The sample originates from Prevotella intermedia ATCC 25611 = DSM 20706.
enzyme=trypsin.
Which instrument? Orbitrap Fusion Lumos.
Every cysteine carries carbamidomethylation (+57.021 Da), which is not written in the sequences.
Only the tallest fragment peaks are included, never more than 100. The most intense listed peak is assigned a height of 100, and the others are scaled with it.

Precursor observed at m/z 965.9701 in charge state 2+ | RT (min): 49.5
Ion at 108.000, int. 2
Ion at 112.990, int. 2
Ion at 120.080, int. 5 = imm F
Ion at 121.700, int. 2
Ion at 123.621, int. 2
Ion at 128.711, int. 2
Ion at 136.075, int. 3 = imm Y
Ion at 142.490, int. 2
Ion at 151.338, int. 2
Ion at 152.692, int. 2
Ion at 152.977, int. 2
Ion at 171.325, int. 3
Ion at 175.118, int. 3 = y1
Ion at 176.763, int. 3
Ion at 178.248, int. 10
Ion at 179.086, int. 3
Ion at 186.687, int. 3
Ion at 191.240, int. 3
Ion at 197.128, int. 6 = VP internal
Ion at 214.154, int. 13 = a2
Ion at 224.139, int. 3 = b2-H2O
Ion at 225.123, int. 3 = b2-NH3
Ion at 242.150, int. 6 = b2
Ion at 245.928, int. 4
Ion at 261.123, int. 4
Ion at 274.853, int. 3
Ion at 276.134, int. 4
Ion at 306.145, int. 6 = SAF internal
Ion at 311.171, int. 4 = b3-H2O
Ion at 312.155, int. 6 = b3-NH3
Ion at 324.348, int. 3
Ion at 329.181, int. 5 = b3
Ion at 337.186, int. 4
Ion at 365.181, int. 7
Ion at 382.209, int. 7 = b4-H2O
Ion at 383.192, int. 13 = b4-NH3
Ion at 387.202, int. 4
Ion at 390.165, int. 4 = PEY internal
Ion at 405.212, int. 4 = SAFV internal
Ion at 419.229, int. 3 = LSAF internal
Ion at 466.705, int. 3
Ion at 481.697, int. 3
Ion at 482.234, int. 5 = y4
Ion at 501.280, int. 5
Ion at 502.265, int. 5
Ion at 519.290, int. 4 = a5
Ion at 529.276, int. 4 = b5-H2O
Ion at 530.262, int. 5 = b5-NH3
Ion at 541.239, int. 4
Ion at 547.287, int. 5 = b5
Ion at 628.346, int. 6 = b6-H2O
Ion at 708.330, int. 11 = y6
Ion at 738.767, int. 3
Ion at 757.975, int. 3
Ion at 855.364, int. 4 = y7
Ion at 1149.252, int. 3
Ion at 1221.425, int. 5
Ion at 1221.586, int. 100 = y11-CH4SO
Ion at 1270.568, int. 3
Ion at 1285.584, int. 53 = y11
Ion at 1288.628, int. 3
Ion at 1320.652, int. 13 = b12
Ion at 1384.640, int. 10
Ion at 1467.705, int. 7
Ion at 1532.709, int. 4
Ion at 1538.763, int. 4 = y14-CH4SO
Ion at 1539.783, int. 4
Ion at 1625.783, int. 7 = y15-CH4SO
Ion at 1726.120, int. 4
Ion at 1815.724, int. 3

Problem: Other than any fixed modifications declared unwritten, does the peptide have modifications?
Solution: Yes (oxidation on M11).

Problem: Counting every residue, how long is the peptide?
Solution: It contains 17 residues.

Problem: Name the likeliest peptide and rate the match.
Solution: QLSAFVPSFVM[Oxidation]PEYGSR
P(correct): 99%

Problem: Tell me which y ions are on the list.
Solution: y1, y4, y6, y7 and y11.

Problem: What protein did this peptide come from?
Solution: TonB-dependent receptor (CLI71_08010, A0A2A6EEY0), residues 77 to 93; the same sequence is also encoded elsewhere (other genes: 13).

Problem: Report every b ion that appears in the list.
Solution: b2, b3, b5 and b12.

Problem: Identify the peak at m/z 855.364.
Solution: What appears at m/z 855.364 is y7, namely the last 7 residues (MPEYGSR), charge 1+.